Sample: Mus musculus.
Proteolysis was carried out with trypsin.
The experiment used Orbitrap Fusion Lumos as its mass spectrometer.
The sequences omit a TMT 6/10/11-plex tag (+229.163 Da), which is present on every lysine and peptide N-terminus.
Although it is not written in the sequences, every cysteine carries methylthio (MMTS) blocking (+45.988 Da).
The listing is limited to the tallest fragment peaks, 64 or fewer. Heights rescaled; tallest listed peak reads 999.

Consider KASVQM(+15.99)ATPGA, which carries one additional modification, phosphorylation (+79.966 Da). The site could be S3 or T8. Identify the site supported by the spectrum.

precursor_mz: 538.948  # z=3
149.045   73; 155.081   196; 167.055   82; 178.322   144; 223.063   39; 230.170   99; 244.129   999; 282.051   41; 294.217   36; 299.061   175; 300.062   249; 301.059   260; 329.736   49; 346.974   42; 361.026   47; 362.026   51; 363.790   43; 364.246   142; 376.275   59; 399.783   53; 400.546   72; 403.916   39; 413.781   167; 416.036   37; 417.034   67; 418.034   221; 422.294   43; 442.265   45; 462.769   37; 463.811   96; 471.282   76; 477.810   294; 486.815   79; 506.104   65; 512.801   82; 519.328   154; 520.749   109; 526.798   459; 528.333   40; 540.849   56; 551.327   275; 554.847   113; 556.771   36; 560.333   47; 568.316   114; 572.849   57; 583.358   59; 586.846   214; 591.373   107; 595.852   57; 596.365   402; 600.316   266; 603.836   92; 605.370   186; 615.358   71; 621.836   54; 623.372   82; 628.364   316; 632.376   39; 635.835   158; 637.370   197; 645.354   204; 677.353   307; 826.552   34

Ion evidence (b5^2 at 526.798, b6^2 at 600.316 and b7^2 at 635.835) fits S3, not T8. Site: S3. Peptide: KAS(+79.97)VQM(+15.99)ATPGA.

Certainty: 0.99
Explained peaks: 155.081: int. PG | 230.170: cleaved tag | 244.129: y3 | 294.217: b1^2 | 329.736: b2^2 | 364.246: b3-H3PO4^2 | 413.781: b4-H3PO4^2 | 462.769: b4^2 | 477.810: b5-H3PO4^2 | 526.798: b5^2 | 551.327: b6-H3PO4^2 | 586.846: b7-H3PO4^2 | 600.316: b6^2 | 635.835: b7^2 | 637.370: b8-H3PO4^2 | 677.353: b8-H2O^2 | 826.552: b4-H3PO4